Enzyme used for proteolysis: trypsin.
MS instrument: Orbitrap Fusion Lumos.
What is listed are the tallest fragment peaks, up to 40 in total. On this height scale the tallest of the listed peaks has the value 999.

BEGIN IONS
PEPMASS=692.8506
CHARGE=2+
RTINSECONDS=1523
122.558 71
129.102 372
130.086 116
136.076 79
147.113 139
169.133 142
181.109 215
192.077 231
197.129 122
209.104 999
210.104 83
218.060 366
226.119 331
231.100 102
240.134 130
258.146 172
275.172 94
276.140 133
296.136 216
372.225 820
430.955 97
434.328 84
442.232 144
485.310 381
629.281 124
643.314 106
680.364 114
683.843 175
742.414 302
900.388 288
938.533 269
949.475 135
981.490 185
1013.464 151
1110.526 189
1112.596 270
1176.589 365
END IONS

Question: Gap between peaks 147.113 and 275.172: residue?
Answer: The gap amounts to 128.059; the matching residue is glutamine (Q) at residue mass 128.059.

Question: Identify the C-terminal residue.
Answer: Lysine [K].

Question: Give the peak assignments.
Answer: y1-H2O (129.10), y1-NH3 (130.09), y1 (147.11), a2 (181.11), b2 (209.10), internal PQ (226.12), y2-NH3 (258.15), y2 (275.17), b3 (296.14), y3 (372.23), y4 (485.31), prec-H2O^2 (683.84), b9 (900.39), y9-CH4SO (938.53), b10-CH4SO (949.48), b10 (1013.46), b11 (1110.53), y11-CH4SO (1112.60), y11 (1176.59)

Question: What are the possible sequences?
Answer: AHSSM[Oxidation]VGVN[Deamidated]LPQK
Assignment confidence: 98%

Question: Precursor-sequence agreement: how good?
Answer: Theoretical m/z 692.8481; mass error +3.6 ppm.

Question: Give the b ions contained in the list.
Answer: b2, b3, b9, b10 and b11.

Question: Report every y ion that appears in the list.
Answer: y1, y2, y3, y4 and y11.